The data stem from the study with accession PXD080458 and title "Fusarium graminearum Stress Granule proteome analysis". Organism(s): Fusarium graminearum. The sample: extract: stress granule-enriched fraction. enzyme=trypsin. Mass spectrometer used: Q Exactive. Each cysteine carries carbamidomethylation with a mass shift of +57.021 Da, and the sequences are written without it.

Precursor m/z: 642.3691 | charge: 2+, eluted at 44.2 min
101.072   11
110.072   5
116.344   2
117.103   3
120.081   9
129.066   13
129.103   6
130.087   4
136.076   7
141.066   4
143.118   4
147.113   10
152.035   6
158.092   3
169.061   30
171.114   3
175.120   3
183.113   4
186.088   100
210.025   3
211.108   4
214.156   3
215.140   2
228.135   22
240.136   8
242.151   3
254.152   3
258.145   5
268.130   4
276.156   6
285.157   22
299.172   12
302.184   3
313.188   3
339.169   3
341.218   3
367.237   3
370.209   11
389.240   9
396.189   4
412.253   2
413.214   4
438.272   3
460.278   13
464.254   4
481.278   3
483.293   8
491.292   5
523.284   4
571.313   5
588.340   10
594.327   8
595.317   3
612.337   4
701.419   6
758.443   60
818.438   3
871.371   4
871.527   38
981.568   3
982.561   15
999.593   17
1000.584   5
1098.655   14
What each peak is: 147.113: y1; 276.156: y2; 389.240: y3; 460.278: y4; 588.340: y5; 701.419: y6; 758.443: y7; 871.527: y8; 999.593: y9; 1098.655: y10; 186.088: b2; 285.157: b3; 413.214: b4; 129.103: y1-H2O; 130.087: y1-NH3; 258.145: y2-H2O; 571.313: y5-NH3; 981.568: y9-H2O; 982.561: y9-NH3; 491.292: y9-H2O++; 169.061: b2-NH3; 268.130: b3-NH3; 396.189: b4-NH3; 158.092: a2; 143.118: internal IG-CO; 171.114: internal IG; 214.156: internal QI-CO; 228.135: internal QV; 242.151: internal QI; 299.172: internal QIG; 313.188: internal LQA; 341.218: internal VQI; 370.209: internal GLQA; 412.253: internal QIGL; 101.072: Imm-Q
Candidates:
- GQVQIGLQALEK (confidence 0.99)
Mods: none
Theoretical neutral mass: 1282.7245 Da
Error: -0.7 ppm
Explained intensity: 78%
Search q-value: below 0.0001
From protein: Uncharacterized protein (FUG_LOCUS179095, A0A2H3GNQ7)
Position in protein: 294-305
Neutral mass: 1282.724 Da
Order not fixed by the main ion series: G1-Q2